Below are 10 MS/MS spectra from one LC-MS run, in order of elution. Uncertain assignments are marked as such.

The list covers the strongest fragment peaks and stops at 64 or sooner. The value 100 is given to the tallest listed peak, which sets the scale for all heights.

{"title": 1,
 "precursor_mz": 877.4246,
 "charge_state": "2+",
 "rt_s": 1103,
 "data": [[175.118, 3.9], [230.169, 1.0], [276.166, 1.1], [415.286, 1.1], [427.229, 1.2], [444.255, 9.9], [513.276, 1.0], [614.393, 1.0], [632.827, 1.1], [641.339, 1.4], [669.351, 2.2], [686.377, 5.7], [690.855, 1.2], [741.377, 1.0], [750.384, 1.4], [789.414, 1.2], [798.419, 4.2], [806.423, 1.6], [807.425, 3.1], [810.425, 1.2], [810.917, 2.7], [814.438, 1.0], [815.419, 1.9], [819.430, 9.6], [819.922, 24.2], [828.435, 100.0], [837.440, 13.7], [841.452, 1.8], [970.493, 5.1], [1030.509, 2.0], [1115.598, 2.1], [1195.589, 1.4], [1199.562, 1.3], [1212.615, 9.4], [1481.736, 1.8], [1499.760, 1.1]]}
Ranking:
#1 (+229.16)-ARNDESQLS(+79.97)PATR, very strong
Modified residues: a TMT 6/10/11-plex tag on the N-terminus and phosphorylation on S9 | From protein: Plectin (Plec, Q9QXS1)
Peak assignments: [(175.118, "y1"), (230.169, "whole tag"), (276.166, "y2"), (427.229, "y4-NH3"), (444.255, "y4"), (513.276, "y5-H3PO4"), (669.351, "b4-NH3"), (686.377, "b4"), (690.855, "b11-H3PO4(2+)"), (741.377, "b12-H3PO4(2+)"), (815.419, "b5"), (828.435, "parent-H3PO4(2+)"), (841.452, "y8-H3PO4"), (970.493, "y9-H3PO4"), (1030.509, "b7"), (1199.562, "y11-H3PO4"), (1212.615, "b9-H3PO4")]

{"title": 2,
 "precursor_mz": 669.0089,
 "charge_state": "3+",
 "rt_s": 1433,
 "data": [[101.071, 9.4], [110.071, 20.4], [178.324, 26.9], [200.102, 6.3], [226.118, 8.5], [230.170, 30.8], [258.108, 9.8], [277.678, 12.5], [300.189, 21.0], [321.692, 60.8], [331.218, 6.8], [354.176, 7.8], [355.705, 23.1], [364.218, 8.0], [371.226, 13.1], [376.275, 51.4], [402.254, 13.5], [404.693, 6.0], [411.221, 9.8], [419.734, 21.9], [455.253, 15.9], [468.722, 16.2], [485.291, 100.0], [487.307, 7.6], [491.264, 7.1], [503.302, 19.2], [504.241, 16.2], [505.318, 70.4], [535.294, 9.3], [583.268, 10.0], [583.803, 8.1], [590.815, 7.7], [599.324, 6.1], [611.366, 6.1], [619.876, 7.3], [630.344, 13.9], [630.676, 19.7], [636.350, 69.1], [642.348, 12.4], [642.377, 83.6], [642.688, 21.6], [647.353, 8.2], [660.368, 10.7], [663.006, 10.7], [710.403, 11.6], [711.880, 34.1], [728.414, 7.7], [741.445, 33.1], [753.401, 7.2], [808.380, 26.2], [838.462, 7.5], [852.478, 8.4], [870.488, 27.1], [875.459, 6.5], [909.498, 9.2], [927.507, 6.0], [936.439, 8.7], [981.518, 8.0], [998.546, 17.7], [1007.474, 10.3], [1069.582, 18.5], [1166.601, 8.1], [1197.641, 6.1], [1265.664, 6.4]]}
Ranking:
#1 (+229.16)-TAT(+79.97)PQQAQEVHEK(+229.16), very strong
Modified residues: a TMT 6/10/11-plex tag on the N-terminus, phosphorylation on T3 and a TMT 6/10/11-plex tag on K13 | From protein: Triosephosphate isomerase (Tpi1, P17751)
Peak assignments: [(101.071, "immonium Q"), (110.071, "immonium H"), (200.102, "int. QA"), (226.118, "int. PQ"), (230.170, "whole tag"), (258.108, "int. QE"), (321.692, "y3(2+)"), (331.218, "b1"), (354.176, "int. PQQ"), (371.226, "y4(2+)"), (376.275, "y1"), (402.254, "b2"), (485.291, "b3-H3PO4"), (487.307, "y2-H2O"), (491.264, "y6-NH3(2+)"), (505.318, "y2"), (535.294, "y7(2+)"), (583.268, "b3"), (590.815, "y8-NH3(2+)"), (599.324, "y8(2+)"), (636.350, "parent-H3PO4(3+)"), (642.377, "y3"), (663.006, "parent-H2O(3+)"), (710.403, "b5-H3PO4"), (711.880, "y10(2+)"), (741.445, "y4"), (753.401, "y11-H3PO4(2+)"), (808.380, "b5"), (838.462, "b6-H3PO4"), (852.478, "y5-H2O"), (870.488, "y5"), (909.498, "b7-H3PO4"), (936.439, "b6"), (981.518, "y6-NH3"), (998.546, "y6"), (1007.474, "b7"), (1069.582, "y7"), (1166.601, "b9-H3PO4"), (1197.641, "y8"), (1265.664, "b10-H3PO4")]

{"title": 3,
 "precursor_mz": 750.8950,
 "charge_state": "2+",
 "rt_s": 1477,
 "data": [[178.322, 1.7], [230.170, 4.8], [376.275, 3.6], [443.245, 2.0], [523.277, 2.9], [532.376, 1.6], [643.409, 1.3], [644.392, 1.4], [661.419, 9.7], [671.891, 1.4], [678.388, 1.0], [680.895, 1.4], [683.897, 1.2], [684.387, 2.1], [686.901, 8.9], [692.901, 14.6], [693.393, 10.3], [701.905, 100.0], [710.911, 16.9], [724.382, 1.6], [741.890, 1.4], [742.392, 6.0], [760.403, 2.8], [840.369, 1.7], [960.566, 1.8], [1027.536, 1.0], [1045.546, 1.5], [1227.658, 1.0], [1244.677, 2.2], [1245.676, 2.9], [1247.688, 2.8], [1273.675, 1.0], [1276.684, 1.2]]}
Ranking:
#1 (+229.16)-T(+79.97)QSVDERK(+229.16), weak
#2 (+229.16)-TQS(+79.97)VDERK(+229.16), weak
From protein: Proline-rich protein 11 (Prr11, Q8BHE0)
Peak assignments (first sequence): [(230.170, "whole tag"), (376.275, "y1"), (532.376, "y2"), (643.409, "y3-H2O"), (644.392, "y3-NH3"), (661.419, "y3"), (701.905, "parent-H3PO4(2+)"), (741.890, "parent-H2O(2+)"), (742.392, "parent-NH3(2+)"), (840.369, "b5"), (1027.536, "b7-H3PO4")]

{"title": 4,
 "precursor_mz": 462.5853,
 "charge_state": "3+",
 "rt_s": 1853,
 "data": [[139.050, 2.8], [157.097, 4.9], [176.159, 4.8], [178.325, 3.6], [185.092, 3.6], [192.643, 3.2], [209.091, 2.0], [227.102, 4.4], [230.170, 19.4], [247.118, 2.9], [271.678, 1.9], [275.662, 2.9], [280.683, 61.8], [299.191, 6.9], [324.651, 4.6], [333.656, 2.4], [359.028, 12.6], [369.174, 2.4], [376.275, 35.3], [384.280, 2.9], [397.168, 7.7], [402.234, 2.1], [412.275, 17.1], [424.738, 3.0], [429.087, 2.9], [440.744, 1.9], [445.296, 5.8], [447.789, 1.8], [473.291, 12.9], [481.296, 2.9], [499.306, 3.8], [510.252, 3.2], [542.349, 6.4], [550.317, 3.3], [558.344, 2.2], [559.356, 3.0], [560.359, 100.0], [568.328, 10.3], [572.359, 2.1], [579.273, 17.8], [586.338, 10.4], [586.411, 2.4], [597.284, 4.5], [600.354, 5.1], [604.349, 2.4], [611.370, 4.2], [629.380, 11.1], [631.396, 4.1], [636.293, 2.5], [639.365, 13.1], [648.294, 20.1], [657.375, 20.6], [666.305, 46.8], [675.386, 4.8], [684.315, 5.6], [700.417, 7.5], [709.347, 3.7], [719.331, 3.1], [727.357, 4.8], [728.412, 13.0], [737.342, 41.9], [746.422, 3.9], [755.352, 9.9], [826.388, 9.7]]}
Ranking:
#1 (+229.16)-S(+79.97)ISSAAPSK(+229.16), very strong
Modified residues: a TMT 6/10/11-plex tag on the N-terminus, phosphorylation on S1 and a TMT 6/10/11-plex tag on K9 | From protein: Caveolae-associated protein 4 (Cavin4, A2AMM0)
Peak assignments: [(157.097, "int. PS-CO"), (185.092, "int. PS"), (230.170, "whole tag"), (271.678, "y3-H2O(2+)"), (280.683, "y3(2+)"), (369.174, "a1"), (376.275, "y1"), (397.168, "b1"), (412.275, "b2-H3PO4"), (445.296, "y2-H2O"), (499.306, "b3-H3PO4"), (510.252, "b2"), (542.349, "y3-H2O"), (560.359, "y3"), (579.273, "b3-H2O"), (586.338, "b4-H3PO4"), (597.284, "b3"), (631.396, "y4"), (657.375, "b5-H3PO4"), (666.305, "b4-H2O"), (684.315, "b4"), (727.357, "a5"), (728.412, "b6-H3PO4"), (737.342, "b5-H2O"), (755.352, "b5"), (826.388, "b6")]

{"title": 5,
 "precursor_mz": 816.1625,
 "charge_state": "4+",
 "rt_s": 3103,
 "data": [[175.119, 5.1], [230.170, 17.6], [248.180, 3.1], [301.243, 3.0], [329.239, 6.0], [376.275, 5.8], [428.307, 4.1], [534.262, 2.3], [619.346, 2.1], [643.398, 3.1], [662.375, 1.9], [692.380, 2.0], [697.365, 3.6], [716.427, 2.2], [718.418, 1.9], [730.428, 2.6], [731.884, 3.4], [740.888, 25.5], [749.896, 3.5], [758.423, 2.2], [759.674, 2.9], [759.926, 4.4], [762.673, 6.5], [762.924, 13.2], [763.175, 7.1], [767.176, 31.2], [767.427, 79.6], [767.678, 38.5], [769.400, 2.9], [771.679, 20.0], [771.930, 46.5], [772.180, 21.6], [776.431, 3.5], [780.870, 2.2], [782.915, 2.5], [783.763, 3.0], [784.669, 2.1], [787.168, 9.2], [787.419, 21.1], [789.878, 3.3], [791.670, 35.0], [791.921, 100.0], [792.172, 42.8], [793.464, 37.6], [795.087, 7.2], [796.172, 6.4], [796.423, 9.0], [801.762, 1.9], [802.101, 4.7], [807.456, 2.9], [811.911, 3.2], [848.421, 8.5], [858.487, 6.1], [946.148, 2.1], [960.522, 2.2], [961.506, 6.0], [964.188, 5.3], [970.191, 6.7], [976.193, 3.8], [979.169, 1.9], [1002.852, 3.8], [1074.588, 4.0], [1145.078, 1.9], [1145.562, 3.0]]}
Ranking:
#1 (+229.16)-VVSQSQPGS(+79.97)RSSS(+79.97)PGK(+229.16)LLGSGLAGGSSR, weak
#2 (+229.16)-VVSQSQPGSRS(+79.97)SS(+79.97)PGK(+229.16)LLGSGLAGGSSR, very weak
#3 (+229.16)-VVSQSQPGSRSS(+79.97)S(+79.97)PGK(+229.16)LLGSGLAGGSSR, very weak
#4 (+229.16)-VVSQSQPGS(+79.97)RS(+79.97)SSPGK(+229.16)LLGSGLAGGSSR, very weak
From protein: CLIP-associating protein 1 (Clasp1, A0A087WNW8)
Peak assignments (first sequence): [(175.119, "y1"), (230.170, "whole tag"), (301.243, "a1"), (329.239, "b1"), (428.307, "b2"), (534.262, "y6"), (619.346, "b10-H3PO4(2+)"), (643.398, "b4"), (716.427, "y13(2+)"), (730.428, "b5"), (789.878, "b13-H3PO4(2+)"), (791.670, "parent-H3PO4(4+)"), (791.921, "parent-H3PO4(4+)+i"), (792.172, "parent-H3PO4(4+)+2i"), (793.464, "y15(2+)"), (811.911, "parent-NH3(4+)"), (848.421, "y10"), (858.487, "b6"), (961.506, "y11"), (1074.588, "y12")]

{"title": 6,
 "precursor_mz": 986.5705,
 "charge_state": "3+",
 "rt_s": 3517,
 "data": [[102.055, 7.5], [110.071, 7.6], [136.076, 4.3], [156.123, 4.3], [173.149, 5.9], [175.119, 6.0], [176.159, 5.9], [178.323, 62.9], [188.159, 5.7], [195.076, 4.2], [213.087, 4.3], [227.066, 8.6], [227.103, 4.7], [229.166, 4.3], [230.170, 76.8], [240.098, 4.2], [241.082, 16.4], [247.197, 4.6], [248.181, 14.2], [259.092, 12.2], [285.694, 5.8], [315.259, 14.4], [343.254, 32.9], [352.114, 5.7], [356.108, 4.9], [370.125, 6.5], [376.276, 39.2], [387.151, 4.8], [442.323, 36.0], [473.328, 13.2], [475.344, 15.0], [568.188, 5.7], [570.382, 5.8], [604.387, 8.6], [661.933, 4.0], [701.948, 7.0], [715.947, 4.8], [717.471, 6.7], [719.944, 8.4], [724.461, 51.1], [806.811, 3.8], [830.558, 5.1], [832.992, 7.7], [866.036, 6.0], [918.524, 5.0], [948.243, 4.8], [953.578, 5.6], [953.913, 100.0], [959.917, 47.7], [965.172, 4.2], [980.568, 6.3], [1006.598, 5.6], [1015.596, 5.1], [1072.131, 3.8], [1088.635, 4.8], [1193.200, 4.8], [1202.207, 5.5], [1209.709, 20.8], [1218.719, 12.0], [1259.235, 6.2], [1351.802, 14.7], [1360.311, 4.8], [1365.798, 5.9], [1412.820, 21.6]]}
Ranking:
#1 (+229.16)-IVPQK(+229.16)PSRT(+79.97)PVQEEIIEVK(+229.16), strong
Modified residues: a TMT 6/10/11-plex tag on the N-terminus, a TMT 6/10/11-plex tag on K5, phosphorylation on T9 and a TMT 6/10/11-plex tag on K19 | From protein: Titin (Ttn, A2ASS6)
Peak assignments: [(102.055, "immonium E"), (230.170, "whole tag"), (241.082, "int. EE-H2O"), (259.092, "int. EE"), (315.259, "a1"), (343.254, "b1"), (376.276, "y1"), (387.151, "int. QEE"), (442.323, "b2"), (475.344, "y2"), (604.387, "y3"), (717.471, "y4"), (724.461, "b9-H3PO4(2+)"), (830.558, "y5"), (918.524, "y14-H3PO4(2+)"), (953.913, "parent-H3PO4(3+)"), (980.568, "parent-H2O(3+)"), (1015.596, "b14-H3PO4(2+)"), (1072.131, "b15-H3PO4(2+)"), (1088.635, "y7"), (1193.200, "b17-H3PO4(2+)"), (1209.709, "y17-H3PO4(2+)"), (1259.235, "y18-H3PO4(2+)"), (1412.820, "y10")]

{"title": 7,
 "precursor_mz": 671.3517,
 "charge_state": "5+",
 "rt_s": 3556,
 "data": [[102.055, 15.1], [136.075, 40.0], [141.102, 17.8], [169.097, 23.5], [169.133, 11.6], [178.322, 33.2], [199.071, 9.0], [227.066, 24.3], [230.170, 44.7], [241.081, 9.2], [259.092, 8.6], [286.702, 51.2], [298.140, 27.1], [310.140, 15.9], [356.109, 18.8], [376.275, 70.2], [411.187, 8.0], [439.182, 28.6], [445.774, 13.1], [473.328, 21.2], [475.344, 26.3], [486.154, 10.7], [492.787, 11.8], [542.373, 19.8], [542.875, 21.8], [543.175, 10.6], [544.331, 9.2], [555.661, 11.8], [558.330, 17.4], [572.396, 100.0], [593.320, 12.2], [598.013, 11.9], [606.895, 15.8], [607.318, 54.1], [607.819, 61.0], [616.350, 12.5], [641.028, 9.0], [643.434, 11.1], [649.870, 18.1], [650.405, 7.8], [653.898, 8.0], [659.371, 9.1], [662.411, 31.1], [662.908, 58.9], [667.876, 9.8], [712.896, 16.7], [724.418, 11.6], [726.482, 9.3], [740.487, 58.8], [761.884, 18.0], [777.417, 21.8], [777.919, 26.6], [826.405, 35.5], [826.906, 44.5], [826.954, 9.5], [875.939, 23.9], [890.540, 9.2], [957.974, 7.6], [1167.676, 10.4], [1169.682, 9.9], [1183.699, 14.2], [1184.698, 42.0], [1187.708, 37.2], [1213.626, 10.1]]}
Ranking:
#1 (+229.16)-GPARPS(+79.97)LPGAPPDEVYLSDSPAEPAPVK(+229.16), strong
Modified residues: a TMT 6/10/11-plex tag on the N-terminus, phosphorylation on S6 and a TMT 6/10/11-plex tag on K28 | From protein: Synaptopodin 2-like protein (Synpo2l, Q8BWB1)
Peak assignments: [(102.055, "immonium E"), (136.075, "immonium Y"), (230.170, "whole tag"), (286.702, "y3(2+)"), (298.140, "int. PAE"), (310.140, "int. PPD"), (376.275, "y1"), (439.182, "int. PPDE"), (445.774, "b7-H3PO4(2+)"), (475.344, "y2"), (558.330, "b10-H3PO4(2+)"), (572.396, "y3"), (607.318, "b10(2+)"), (607.819, "b10(2+)+i"), (643.434, "y4"), (712.896, "b13-H3PO4(2+)"), (740.487, "y5"), (761.884, "b13(2+)"), (777.417, "b14-H3PO4(2+)"), (777.919, "b14-H3PO4(2+)+i"), (826.405, "b14(2+)"), (826.906, "b14(2+)+i"), (826.954, "b15-H3PO4(2+)"), (875.939, "b15(2+)"), (890.540, "b7-H3PO4"), (1213.626, "b10")]

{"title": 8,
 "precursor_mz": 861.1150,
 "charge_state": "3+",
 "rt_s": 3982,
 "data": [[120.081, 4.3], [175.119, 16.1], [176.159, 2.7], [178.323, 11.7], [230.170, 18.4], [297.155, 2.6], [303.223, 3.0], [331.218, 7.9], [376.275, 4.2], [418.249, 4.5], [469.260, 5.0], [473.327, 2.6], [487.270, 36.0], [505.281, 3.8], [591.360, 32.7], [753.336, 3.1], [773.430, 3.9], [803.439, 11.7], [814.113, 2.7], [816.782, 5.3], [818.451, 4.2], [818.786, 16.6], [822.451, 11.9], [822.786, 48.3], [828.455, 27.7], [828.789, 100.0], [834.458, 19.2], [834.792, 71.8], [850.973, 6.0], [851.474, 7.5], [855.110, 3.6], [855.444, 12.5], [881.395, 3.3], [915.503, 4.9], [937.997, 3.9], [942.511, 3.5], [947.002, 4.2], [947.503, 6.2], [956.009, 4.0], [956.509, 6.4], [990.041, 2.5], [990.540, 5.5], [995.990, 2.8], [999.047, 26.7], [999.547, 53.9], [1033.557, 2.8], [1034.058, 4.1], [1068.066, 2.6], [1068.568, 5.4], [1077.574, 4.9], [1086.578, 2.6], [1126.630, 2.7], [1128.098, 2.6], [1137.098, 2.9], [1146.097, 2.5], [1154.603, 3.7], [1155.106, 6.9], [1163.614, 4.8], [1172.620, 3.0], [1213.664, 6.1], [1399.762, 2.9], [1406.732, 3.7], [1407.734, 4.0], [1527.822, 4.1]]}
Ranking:
#1 (+229.16)-TSS(+79.97)PAQGVGASVSALRPDLGFVR, strong
Modified residues: a TMT 6/10/11-plex tag on the N-terminus and phosphorylation on S3 | From protein: Plasmolipin (Pllp, Q9DCU2)
Peak assignments: [(120.081, "immonium F"), (175.119, "y1"), (230.170, "whole tag"), (297.155, "int. PAQ"), (303.223, "a1"), (331.218, "b1"), (418.249, "b2"), (487.270, "b3-H3PO4"), (591.360, "y5"), (753.336, "b5"), (803.439, "y7"), (828.455, "parent-H3PO4(3+)"), (850.973, "y17(2+)"), (851.474, "y17(2+)+i"), (855.110, "parent-H2O(3+)"), (855.444, "parent-NH3(3+)"), (881.395, "b6"), (942.511, "y8-NH3"), (947.002, "b18-H3PO4(2+)"), (947.503, "b18-H3PO4(2+)+i"), (990.041, "y20-H2O(2+)"), (990.540, "y20-NH3(2+)"), (995.990, "b18(2+)"), (999.047, "y20(2+)"), (999.547, "y20(2+)+i"), (1033.557, "y21-H3PO4(2+)"), (1034.058, "y21-H3PO4(2+)+i"), (1126.630, "y10-NH3"), (1213.664, "y11-NH3"), (1399.762, "y13-NH3"), (1527.822, "y15-NH3")]

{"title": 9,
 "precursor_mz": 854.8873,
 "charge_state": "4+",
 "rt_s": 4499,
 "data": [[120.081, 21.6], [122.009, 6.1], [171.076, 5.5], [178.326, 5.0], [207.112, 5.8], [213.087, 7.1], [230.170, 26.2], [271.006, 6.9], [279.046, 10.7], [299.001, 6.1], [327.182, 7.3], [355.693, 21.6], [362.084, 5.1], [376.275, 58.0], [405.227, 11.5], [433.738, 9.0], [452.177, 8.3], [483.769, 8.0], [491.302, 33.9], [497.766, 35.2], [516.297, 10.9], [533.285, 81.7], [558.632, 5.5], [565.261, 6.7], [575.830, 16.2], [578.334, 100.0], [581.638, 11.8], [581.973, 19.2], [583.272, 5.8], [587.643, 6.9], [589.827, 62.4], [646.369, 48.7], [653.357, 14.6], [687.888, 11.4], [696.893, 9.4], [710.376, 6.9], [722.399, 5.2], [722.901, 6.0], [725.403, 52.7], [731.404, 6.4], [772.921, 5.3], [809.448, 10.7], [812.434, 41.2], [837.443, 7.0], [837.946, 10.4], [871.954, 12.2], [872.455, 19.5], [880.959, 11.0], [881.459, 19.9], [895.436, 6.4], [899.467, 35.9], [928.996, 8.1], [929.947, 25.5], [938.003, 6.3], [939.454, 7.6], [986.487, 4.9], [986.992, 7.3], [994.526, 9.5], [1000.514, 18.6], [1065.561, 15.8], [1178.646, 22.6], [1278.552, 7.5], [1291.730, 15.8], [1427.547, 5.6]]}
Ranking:
#1 (+229.16)-ATNHGVGQAILTS(+79.97)TESLC(+45.99)C(+45.99)ETSSFSDK(+229.16), moderate
#2 (+229.16)-ATNHGVGQAILT(+79.97)STESLC(+45.99)C(+45.99)ETSSFSDK(+229.16), very weak
#3 (+229.16)-ATNHGVGQAILTST(+79.97)ESLC(+45.99)C(+45.99)ETSSFSDK(+229.16), very weak
From protein: Perilipin-4 (Plin4, O88492)
Peak assignments (first sequence): [(120.081, "immonium F"), (230.170, "whole tag"), (271.006, "int. C(+45.99)C(+45.99)-CO"), (279.046, "int. C(+45.99)E"), (299.001, "int. C(+45.99)C(+45.99)"), (327.182, "b4(2+)"), (355.693, "b5(2+)"), (376.275, "y1"), (405.227, "b6(2+)"), (433.738, "b7(2+)"), (491.302, "y2"), (497.766, "b8(2+)"), (516.297, "b3"), (533.285, "b9(2+)"), (578.334, "y3"), (589.827, "b10(2+)"), (646.369, "b11(2+)"), (653.357, "b4"), (687.888, "b12-H2O(2+)"), (696.893, "b12(2+)"), (710.376, "b5"), (725.403, "y4"), (731.404, "b13-H3PO4(2+)"), (809.448, "b6"), (812.434, "y5"), (881.459, "y6-H2O"), (895.436, "b15(2+)"), (899.467, "y6"), (929.947, "b16-H2O(2+)"), (986.487, "b17-H2O(2+)"), (986.992, "b17-H2O(2+)+i"), (994.526, "b8"), (1000.514, "y7"), (1065.561, "b9"), (1178.646, "b10"), (1278.552, "y9"), (1291.730, "b11"), (1427.547, "y10")]

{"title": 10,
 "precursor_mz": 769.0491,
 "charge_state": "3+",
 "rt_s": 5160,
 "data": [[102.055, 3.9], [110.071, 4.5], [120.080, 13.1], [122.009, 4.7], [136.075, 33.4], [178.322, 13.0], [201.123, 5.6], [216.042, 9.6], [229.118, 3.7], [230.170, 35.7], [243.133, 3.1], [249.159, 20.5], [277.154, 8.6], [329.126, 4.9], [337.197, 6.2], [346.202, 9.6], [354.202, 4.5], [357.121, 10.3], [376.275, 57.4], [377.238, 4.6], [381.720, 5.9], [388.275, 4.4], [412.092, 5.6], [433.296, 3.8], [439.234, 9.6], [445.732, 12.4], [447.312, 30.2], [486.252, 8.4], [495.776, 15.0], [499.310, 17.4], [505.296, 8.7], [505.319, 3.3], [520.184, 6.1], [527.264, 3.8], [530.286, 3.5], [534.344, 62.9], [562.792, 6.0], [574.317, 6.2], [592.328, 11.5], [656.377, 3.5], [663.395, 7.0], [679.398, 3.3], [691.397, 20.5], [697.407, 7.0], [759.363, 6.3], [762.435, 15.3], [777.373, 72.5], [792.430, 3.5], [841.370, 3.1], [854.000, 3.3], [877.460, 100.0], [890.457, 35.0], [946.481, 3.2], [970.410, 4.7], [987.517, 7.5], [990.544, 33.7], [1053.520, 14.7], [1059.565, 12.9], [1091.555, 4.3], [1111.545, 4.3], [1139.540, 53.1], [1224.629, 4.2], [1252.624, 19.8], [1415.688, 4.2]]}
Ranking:
#1 (+229.16)-FQSVADLC(+45.99)LYLY(+79.97)SAK(+229.16), very strong
Modified residues: a TMT 6/10/11-plex tag on the N-terminus, methylthio (MMTS) blocking on C8, phosphorylation on Y12 and a TMT 6/10/11-plex tag on K15 | From protein: Glycine--tRNA ligase (Gars1, Q9CZD3)
Peak assignments: [(120.080, "immonium F"), (136.075, "immonium Y"), (201.123, "int. DL-CO"), (216.042, "immonium Y(ph)"), (229.118, "int. DL"), (230.170, "whole tag"), (249.159, "int. LY-CO"), (277.154, "int. LY"), (329.126, "int. LY(+79.97)-CO"), (357.121, "int. LY(+79.97)"), (376.275, "y1"), (377.238, "b1"), (445.732, "y5(2+)"), (447.312, "y2"), (505.296, "b2"), (520.184, "int. YLY(+79.97)"), (527.264, "y6(2+)"), (534.344, "y3"), (574.317, "b3-H2O"), (592.328, "b3"), (691.397, "b4"), (759.363, "y4-H2O"), (762.435, "b5"), (777.373, "y4"), (877.460, "b6"), (890.457, "y5"), (990.544, "b7"), (1053.520, "y6"), (1111.545, "a8"), (1139.540, "b8"), (1224.629, "a9"), (1252.624, "b9"), (1415.688, "b10")]

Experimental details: Sample organism: Mus musculus. The study asks how the natural compound Corylin delays aging in mice, using proteome, phosphoproteome and lysine acetylome profiling of quadriceps, kidney and liver from male and female mice. Young, aged, and aged Corylin-treated mice are compared, with samples multiplexed by TMT 10-plex labeling alongside a pooled reference channel. These runs are the phosphoproteome part. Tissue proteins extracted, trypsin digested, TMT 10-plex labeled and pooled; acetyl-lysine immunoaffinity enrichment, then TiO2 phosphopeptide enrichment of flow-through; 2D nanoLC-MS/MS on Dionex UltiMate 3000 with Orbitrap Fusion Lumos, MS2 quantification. Conditions of this sample: strain: C57BL/6J; material: quadriceps muscle; extract: TiO2 phosphopeptide enrichment (acetyl-lysine flow-through); sex: female; mixed groups: young, aged, aged + Corylin, pooled reference. The peptides come from proteins digested with trypsin. The instrument used was Orbitrap Fusion Lumos.